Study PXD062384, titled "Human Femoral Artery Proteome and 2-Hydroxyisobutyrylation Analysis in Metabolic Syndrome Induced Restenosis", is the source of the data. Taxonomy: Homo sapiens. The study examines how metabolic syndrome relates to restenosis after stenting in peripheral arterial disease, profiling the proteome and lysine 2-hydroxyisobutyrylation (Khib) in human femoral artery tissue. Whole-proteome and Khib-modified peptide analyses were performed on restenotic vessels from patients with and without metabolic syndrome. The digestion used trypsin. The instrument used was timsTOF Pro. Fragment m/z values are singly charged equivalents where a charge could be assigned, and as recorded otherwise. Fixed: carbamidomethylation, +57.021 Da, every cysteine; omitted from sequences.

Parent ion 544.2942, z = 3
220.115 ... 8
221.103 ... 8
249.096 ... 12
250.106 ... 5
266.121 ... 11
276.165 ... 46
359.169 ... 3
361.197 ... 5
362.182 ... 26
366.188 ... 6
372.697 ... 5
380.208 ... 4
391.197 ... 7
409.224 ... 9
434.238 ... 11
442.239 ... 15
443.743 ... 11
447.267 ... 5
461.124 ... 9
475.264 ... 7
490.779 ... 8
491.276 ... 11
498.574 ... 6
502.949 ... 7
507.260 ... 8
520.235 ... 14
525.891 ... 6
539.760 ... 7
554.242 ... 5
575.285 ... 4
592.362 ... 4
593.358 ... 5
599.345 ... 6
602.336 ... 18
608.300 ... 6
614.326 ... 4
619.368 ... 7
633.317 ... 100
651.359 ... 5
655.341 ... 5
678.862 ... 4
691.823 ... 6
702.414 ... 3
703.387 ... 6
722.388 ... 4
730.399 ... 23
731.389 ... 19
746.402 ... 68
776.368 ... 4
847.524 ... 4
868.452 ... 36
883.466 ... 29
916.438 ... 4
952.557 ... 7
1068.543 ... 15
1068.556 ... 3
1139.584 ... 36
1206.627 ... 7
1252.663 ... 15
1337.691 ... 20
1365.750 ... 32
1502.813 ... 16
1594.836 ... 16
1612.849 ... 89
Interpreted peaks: 276.17 (y2 +TR), 391.20 (y3 +D), 520.24 (y4 +E), 633.32 (y5 +L), 746.40 (y6 +I), 883.47 (y7 +H), 442.24 (y7^2+), 1068.54 (y9 +GQ), 1139.58 (y10 +A), 1252.66 (y11 +I), 1365.75 (y12 +I), 1502.81 (y13 +H), 266.12 (b2 +QH), 249.10 (b2-NH3), 361.20 (b3-H2O), 362.18 (b3-NH3), 475.26 (b4-NH3), 602.34 (b6-H2O), 730.40 (b7-H2O), 731.39 (b7-NH3), 366.19 (b7-NH3^2+), 868.45 (b8-NH3), 434.24 (b8-H2O^2+), 490.78 (b9-H2O^2+), 491.28 (b9-NH3^2+), 1337.69 (b12-H2O)
Ranking:
  QHIIAGQHILEDTR (very high, 99%)
Molecular formula: C70H115N23O22; Calculated mass: 1629.8587 Da; Error: +1.3 ppm; Matched intensity: 66%; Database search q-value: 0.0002; Source protein: Stabilin-1 (STAB1, Q9NY15); Residues: 423-436; Species: Homo sapiens; Measured neutral mass: 1629.861 Da; Residues the ladder does not order: G6-Q7, T13-R14